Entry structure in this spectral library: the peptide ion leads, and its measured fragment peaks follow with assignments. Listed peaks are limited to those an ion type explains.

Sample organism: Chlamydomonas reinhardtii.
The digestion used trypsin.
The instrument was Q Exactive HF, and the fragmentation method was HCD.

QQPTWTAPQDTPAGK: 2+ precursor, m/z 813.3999
101.071 = 46 a1
129.103 = 24 y1-H2O
147.113 = 33 y1
159.092 = 35 imm W
204.134 = 26 y2
226.119 = 24 int(PAG)
239.113 = 100 b2-H2O
240.097 = 64 b2-NH3
257.124 = 68 b2
372.224 = 93 y4
442.197 = 25 int(PQDT)
473.274 = 31 y5
795.398 = 29 y8-H2O
804.894 = 23 precursor-NH3²⁺
884.450 = 39 y9
985.498 = 66 y10
1171.573 = 25 y11
1369.683 = 58 y13
Confidence: 99%